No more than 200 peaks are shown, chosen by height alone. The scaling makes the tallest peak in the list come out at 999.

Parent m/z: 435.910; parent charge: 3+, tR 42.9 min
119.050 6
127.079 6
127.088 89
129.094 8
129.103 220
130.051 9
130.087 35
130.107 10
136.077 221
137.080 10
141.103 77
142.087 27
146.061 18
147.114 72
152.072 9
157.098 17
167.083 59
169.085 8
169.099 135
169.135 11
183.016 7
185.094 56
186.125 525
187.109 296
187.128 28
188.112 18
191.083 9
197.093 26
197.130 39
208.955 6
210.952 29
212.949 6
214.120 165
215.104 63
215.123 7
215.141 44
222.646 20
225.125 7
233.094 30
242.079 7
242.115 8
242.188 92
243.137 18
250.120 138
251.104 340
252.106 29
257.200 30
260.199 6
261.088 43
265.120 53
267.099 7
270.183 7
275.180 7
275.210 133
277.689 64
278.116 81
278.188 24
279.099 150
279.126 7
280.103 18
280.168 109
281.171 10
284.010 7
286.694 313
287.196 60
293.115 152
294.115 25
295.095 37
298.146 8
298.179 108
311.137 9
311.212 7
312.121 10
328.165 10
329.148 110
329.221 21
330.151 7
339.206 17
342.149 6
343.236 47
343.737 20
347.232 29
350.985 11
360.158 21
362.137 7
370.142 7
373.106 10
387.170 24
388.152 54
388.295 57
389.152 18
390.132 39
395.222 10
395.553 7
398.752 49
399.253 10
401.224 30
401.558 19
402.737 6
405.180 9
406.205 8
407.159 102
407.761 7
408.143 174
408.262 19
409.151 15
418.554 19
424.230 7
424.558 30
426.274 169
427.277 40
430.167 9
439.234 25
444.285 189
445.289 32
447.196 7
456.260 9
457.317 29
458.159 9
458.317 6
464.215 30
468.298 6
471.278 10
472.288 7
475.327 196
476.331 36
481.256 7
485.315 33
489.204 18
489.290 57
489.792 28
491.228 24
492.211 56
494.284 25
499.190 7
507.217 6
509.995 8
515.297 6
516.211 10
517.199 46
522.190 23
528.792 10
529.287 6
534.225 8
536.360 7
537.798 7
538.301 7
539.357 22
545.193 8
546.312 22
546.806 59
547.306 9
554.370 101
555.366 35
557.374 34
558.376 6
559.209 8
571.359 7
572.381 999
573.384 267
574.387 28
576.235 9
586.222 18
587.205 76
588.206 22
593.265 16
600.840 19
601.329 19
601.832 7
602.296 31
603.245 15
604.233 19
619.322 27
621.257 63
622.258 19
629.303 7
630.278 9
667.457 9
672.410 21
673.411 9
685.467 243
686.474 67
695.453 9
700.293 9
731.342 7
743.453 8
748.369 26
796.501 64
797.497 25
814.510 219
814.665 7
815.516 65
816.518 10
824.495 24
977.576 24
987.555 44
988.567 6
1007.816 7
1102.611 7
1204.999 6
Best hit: NVN(deam)YEIPSLKK
Confidence in the match: 60%
Alternative assignments: N(deam)VNYEIPSLKK 35%
Protein: CDK5 regulatory subunit-associated protein 3 (CDK5RAP3, Q96JB5)
Position in protein: 121-131
Neutral mass: 1304.708 Da
Fragment assignments, assuming the first: y1 at 147.114; y2 at 275.210; y3 at 388.295; y4 at 475.327; y5 at 572.381; y5(2+) at 286.694; y6 at 685.467; y6(2+) at 343.236; y7 at 814.510; y7(2+) at 407.761; y8 at 977.576; y8(2+) at 489.290; y9(2+) at 546.806; b2 at 214.120; b3 at 329.148; b4 at 492.211; b5 at 621.257; y1-18 at 129.103; y1-17 at 130.087; y2-18 at 257.200; y4-18 at 457.317; y5-18 at 554.370; y5-18(2+) at 277.689; y6-18 at 667.457; y7-18 at 796.501; y7-18(2+) at 398.752; y9-18(2+) at 537.798; b2-17 at 197.093; b3-18 at 311.137; b3-17 at 312.121; b5-18 at 603.245; b5-17 at 604.233; a2 at 186.125; a4 at 464.215; a5 at 593.265; int PS-28 at 157.098; int PS-18 at 167.083; int PS at 185.094; int VN(deam)-28 at 187.109; int VN(deam) at 215.104; int EI-28 at 215.141; int EI-18 at 225.125; int LK at 242.188; int EI at 243.137; int N(deam)Y-28 at 251.104; int YE-28 at 265.120; int N(deam)Y at 279.099; int IPS-18 at 280.168; int YE at 293.115; int IPS at 298.179; int SLK-18 at 311.212; int SLK at 329.221; int N(deam)YE-18 at 390.132; int N(deam)YE at 408.143; int PSLK at 426.274; imm Y at 136.077; y1-18+i at 130.107; imm Y+i at 137.080; a2+i at 187.128; int VN(deam)-28+i at 188.112; b2+i at 215.123; int N(deam)Y-28+i at 252.106; y5-18(2+)+i at 278.188; int N(deam)Y+i at 280.103; int IPS-18+i at 281.171; y5(2+)+i at 287.196; b3+i at 330.151; y6(2+)+i at 343.737; y7-18(2+)+i at 399.253; int PSLK+i at 427.277; y4-18+i at 458.317; y4+i at 476.331; y8(2+)+i at 489.792; y9-18(2+)+i at 538.301; y9(2+)+i at 547.306; y5+i at 573.384; y5+2i at 574.387; b5+i at 622.258; y6+i at 686.474; y7+i at 815.516; y7+2i at 816.518

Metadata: The sample was prepared from Homo sapiens. enzyme=trypsin. Precursors were fragmented using HCD.